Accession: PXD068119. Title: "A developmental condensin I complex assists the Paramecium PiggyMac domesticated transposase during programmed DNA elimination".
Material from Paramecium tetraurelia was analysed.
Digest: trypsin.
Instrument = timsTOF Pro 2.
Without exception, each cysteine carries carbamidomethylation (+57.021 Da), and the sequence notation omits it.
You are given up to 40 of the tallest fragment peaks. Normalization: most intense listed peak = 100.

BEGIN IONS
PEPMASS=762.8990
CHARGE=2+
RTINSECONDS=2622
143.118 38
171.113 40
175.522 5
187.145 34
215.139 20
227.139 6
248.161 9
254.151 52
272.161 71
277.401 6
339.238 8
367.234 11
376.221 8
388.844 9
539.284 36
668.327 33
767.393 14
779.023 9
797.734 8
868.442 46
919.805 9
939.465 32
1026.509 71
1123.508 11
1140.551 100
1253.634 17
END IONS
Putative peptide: GITINSATVEYQTK 0.99
PTMs: none; Elemental formula: C66H109N17O24; Monoisotopic mass: 1523.7831 Da; Error: +0.2 ppm; Matched intensity: 85%; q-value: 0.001
Annotated peaks: a2+ (143.118), b2+ (171.113), int. IT-CO (187.145), int. IT (215.139), y2+ (248.161), b3-H2O+ (254.151), b3+ (272.161), b4-H2O+ (367.234), y3+ (376.221), y4+ (539.284), y5+ (668.327), y6+ (767.393), y7+ (868.442), y9+ (1026.509), y10+ (1140.551), y11+ (1253.634)